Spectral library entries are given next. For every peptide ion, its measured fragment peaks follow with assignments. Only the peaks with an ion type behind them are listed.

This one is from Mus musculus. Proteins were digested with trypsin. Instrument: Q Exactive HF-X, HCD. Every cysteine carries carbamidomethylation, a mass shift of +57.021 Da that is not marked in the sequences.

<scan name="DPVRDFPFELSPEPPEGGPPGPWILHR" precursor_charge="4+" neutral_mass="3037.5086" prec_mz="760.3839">
<mz_values>102.055 110.072 120.081 159.092 175.119 199.108 201.124 227.104 324.157 374.173 411.244 414.204 425.262 438.199 503.937 536.807 538.347 552.262 579.300 579.638 608.312 608.803 615.329 652.317 706.875 730.351 755.402 810.918 821.473 859.446 868.450 878.498 974.472 1072.606 1103.518 1216.604 1303.629</mz_values>
<intensity_values>0.07 0.03 0.08 0.04 0.08 0.06 0.04 0.11 0.03 0.05 0.05 0.08 0.05 0.05 0.25 0.07 0.04 0.17 0.04 0.05 0.03 0.04 0.03 0.03 0.12 0.12 1.00 0.05 0.02 0.03 0.21 0.03 0.09 0.05 0.24 0.05 0.10</intensity_values>
<label>"immonium E" "immonium H" "immonium F" "immonium W" "y1" "int PE-CO" "int LS" "int PE" "int PEP" "int PFE" "y6++" "b7++" "y3" "int PPEGG" "y14+++" "y9++" "y4" "b9++" "y16+++" "y16+++ M+1" "y17+++" "b10++" "int PVRDF" "b11++" "y13++" "b6" "y14++" "y15-H2O++" "y6" "y16-H2O++" "y16++" "y7" "b8" "y9" "b9" "b10" "b11"</label>
</scan>
Certainty: 99%

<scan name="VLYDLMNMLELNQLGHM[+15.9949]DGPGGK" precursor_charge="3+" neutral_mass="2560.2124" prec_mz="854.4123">
<mz_values>129.102 136.076 147.113 185.165 213.160 358.210 392.182 415.230 491.249 734.843 791.394 807.380 856.911 871.379 905.421 913.929 979.456 984.461 1035.985 1093.507 1143.044 1162.568 1175.053 1226.555 1339.637</mz_values>
<intensity_values>0.29 0.48 0.09 1.00 0.73 0.08 0.32 0.33 0.15 0.08 0.16 0.08 0.12 0.18 0.09 0.24 0.33 0.14 0.13 0.18 0.16 0.08 0.38 0.15 0.09</intensity_values>
<label>"y1-H2O" "immonium Y" "y1" "a2" "b2" "y4" "int LYD" "y5" "b4" "y14++" "y15++" "y9-CH4SO" "y16++" "y9" "y17-NH3++" "y17++" "y18++" "y10" "y19++" "y20++" "y21-CH4SO++" "y12-CH4SO" "y21++" "y12" "y13"</label>
</scan>
Certainty: 99%

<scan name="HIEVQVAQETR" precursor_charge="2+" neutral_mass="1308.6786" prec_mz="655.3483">
<mz_values>101.071 110.072 158.093 175.119 223.156 251.150 276.166 362.182 380.193 831.431 930.505 1059.544</mz_values>
<intensity_values>0.37 0.74 0.26 0.75 0.87 0.74 0.37 0.21 0.16 0.23 0.25 1.00</intensity_values>
<label>"immonium Q" "immonium H" "y1-NH3" "y1" "a2" "b2" "y2" "b3-H2O" "b3" "y7" "y8" "y9"</label>
</scan>
Certainty: 99%